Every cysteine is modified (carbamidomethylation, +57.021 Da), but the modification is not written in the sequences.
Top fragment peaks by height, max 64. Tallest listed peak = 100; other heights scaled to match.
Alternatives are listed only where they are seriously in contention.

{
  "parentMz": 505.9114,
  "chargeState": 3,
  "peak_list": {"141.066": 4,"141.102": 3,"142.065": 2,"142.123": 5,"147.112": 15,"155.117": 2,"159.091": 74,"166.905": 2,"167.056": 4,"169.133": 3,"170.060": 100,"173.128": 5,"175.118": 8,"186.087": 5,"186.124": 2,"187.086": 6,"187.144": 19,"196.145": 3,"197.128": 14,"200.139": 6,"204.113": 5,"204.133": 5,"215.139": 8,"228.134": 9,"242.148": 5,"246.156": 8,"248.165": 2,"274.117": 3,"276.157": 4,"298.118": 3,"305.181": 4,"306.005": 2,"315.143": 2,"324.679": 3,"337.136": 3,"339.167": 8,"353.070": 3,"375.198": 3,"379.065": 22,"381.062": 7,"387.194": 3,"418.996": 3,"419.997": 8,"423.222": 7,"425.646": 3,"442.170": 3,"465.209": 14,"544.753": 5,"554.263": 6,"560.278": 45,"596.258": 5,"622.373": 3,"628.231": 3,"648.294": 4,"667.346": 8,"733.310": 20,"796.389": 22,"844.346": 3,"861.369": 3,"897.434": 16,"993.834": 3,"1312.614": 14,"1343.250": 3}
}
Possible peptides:
- WQLNIQHMCTGK	99%
Molecular formula: C65H102N20O18S2 | Calculated mass: 1514.7122 Da | Precursor error: +0.1 ppm | Intensity explained: 27% | Bonds covered: 9 of 11 | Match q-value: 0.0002 | Taxon: Caenorhabditis elegans | Order not shown by the fragments: W1-Q2, N4-I5
Peak annotations: y1 +K at 147.112 | y2 +G at 204.133 | y3 +T at 305.181 | y4 +C at 465.209 | y5 +M at 596.258 | y6 +H at 733.310 | y7 +Q at 861.369 | y9^2 +NI at 544.753 | b2 +WQ at 315.143 | y2-H2O at 186.124 | y7-NH3 at 844.346 | b2-NH3 at 298.118 | b10-NH3^2 at 648.294 | imm. W at 159.091

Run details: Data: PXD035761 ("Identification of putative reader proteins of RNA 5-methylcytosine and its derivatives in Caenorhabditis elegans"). Sample species: Caenorhabditis elegans. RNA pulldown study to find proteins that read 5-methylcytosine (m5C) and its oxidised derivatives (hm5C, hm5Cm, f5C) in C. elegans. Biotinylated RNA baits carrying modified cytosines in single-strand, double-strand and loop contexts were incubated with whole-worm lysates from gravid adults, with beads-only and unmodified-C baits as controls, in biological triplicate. Conditions of this sample: material: whole worm lysate, RNA bait pulldown; time: gravid adult; medium: NGM plates with E. coli HB101. Peptides were generated by digestion with trypsin. Measured on Q Exactive. The software merged each recognised isotope cluster into one peak at charge 1.